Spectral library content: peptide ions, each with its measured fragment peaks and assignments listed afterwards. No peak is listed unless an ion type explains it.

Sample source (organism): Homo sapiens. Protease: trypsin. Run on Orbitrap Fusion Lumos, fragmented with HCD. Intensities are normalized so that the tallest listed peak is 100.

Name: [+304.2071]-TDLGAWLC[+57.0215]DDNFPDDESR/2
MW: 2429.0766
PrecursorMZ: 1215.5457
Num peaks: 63
158.092 3 y1-17
175.119 19 y1
245.077 2 int(DE)
245.124 5 y2-17
262.151 48 y2
305.214 13 cleaved tag
328.113 4 int(PDD)
373.183 5 y3-18
378.267 4 a1
391.092 3 int(C[+57.0215]DD)
391.193 79 y3
406.262 24 b1
457.156 8 int(PDDE)
488.210 3 y4-18
489.193 5 y4-17
503.278 3 b2-18
506.220 70 y4
521.289 100 b2
544.187 3 int(PDDES)
604.222 4 y5-17
606.379 9 a3
621.245 4 y5
634.373 31 b3
691.394 33 b4
701.273 15 y6-17
718.299 48 y6
734.437 11 a5
762.431 52 b5
865.367 19 y7
920.515 16 a6
948.509 35 b6
961.399 4 y8-18
962.384 13 y8-17
979.409 95 y8
1033.597 2 a7
1061.593 22 b7
1077.414 5 y9-17
1094.436 64 y9
1192.440 4 y10-17
1207.038 25 prec-17^2
1209.462 11 y10
1221.628 4 b8
1222.628 6 b8 M+1
1336.650 15 b9
1369.494 23 y11
1370.496 24 y11 M+1
1451.676 16 b10
1452.680 18 b10 M+1
1482.576 21 y12
1483.579 24 y12 M+1
1565.721 9 b11
1566.720 12 b11 M+1
1668.653 14 y13
1669.657 26 y13 M+1
1684.803 3 a12
1712.788 10 b12
1713.791 13 b12 M+1
1739.693 8 y14
1740.694 11 y14 M+1
1796.712 8 y15
1892.788 3 y16-17
1909.793 16 y16
1924.871 3 b14
Posterior probability: 99%